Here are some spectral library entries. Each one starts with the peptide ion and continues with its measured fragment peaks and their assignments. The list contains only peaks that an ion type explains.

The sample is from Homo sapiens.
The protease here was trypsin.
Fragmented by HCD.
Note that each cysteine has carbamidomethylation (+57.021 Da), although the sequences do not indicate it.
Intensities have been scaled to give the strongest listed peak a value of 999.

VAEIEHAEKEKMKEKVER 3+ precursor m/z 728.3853
> 1042.538 433 (y17++)
> 1007.026 737 (y16++)
> 942.496 538 (y15++)
> 919.501 183 (y7+)
> 885.967 712 (y14++)
> 879.417 132 (b8+)
> 876.945 168 (y14-H2O++)
> 821.442 999 (y13++)
> 788.463 157 (y6+)
> 752.906 538 (y12++)
> 722.717 409 (precursor-NH3+++)
> 671.681 341 (y16+++)
> 660.359 401 (y5+)
> 628.668 455 (y15+++)
> 531.323 352 (y4+)
> 524.297 322 (y8++)
> 300.154 554 (b3+)
> 201.087 175 (int(AE))
> 175.118 449 (y1+)
> 171.113 792 (b2+)
> 143.117 621 (a2+)
> 110.071 121 (imm H)
Assignment confidence: very strong

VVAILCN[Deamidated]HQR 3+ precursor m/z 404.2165
> 941.452 113 (y7+)
> 828.376 316 (y6+)
> 715.292 386 (y5+)
> 556.282 114 (y9++)
> 555.262 162 (y4+)
> 506.750 103 (y8++)
> 440.234 248 (y3+)
> 414.692 165 (y6++)
> 303.177 132 (y2+)
> 284.196 119 (int(VAI))
> 175.119 344 (y1+)
> 110.072 161 (imm H)
> 86.097 999 (imm L/I)
Assignment confidence: very strong